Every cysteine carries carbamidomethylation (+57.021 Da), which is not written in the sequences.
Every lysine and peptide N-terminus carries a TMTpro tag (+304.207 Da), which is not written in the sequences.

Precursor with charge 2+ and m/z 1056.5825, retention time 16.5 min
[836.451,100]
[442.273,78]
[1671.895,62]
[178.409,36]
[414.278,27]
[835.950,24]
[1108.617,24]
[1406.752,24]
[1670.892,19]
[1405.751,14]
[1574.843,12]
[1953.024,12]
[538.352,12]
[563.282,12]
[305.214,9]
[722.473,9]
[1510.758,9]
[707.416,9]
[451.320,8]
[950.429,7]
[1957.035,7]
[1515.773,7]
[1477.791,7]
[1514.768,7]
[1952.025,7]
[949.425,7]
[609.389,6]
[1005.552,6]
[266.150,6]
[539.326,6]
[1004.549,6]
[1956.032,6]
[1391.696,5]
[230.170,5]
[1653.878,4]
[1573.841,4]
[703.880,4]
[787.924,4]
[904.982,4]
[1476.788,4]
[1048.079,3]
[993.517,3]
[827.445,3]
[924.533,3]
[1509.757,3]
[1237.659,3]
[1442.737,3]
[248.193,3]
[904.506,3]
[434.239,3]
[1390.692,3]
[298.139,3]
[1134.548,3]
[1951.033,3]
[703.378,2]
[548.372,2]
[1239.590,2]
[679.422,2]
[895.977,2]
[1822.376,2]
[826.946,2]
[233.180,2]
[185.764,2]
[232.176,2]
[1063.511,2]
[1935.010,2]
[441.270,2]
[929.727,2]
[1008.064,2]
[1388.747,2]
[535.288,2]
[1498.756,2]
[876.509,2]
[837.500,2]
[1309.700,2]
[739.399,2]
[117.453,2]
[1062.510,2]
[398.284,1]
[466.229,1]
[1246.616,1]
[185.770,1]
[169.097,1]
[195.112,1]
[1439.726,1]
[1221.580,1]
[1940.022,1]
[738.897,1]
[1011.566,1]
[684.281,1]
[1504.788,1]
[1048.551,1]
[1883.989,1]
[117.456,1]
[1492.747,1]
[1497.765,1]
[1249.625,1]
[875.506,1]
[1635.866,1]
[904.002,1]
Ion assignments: 169.10: int(PA); 195.11: int(PP); 266.15: int(PPA); 298.14: int(PAE); 305.21: whole tag; 414.28: a1; 434.24: int(PPAPA); 442.27: b1; 451.32: y1; 466.23: int(PAPAE); 538.35: y2; 539.33: b2; 563.28: int(PPAPAE); 609.39: y3; 679.42: a4; 703.38: y11²⁺; 703.88: y11²⁺ 13C; 707.42: b4; 722.47: y4; 738.90: y12²⁺; 739.40: y12²⁺ 13C; 826.95: y14-H2O²⁺; 827.45: y14-H2O²⁺ 13C; 835.95: y14²⁺; 837.50: y5; 875.51: b6; 924.53: y6; 1004.55: b7; 1005.55: b7 13C; 1011.57: y7; 1048.08: p-NH3²⁺; 1108.62: y8; 1237.66: y9; 1390.69: b11; 1405.75: y11; 1476.79: y12; 1573.84: y13; 1653.88: y14-NH3; 1670.89: y14
Assignment: HPPAPAEPSSDLASK
Match probability: 99%
Modifications: only the fixed ones
Molecular formula: C81[13C]14H152N20[15N]4O29
Monoisotopic mass: 2111.1508 Da
Explained intensity: 45%
Cleavages seen: 13 of 14
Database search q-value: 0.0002
Source protein: Ribosome-binding protein 1 (RRBP1, Q9P2E9)
Taxon: Homo sapiens
Observed mass: 2111.150 Da

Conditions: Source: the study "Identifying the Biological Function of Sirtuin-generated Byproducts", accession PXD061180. Biological source: Homo sapiens. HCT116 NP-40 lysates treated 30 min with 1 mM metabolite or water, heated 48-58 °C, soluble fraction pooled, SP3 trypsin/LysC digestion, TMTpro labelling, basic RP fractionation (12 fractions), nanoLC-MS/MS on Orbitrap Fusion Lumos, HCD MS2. Sample details: strain: HCT116; material: cell lysate; extract: soluble fraction after 48-58 °C heat gradient; multiplexed treatments: water control, O-acetyl-ADP-ribose, ADP-ribose, nicotinamide, NAD, AMP (1 mM each). Proteolysis was carried out with trypsin. MS2 spectra: HCD, acquired on Orbitrap Fusion Lumos.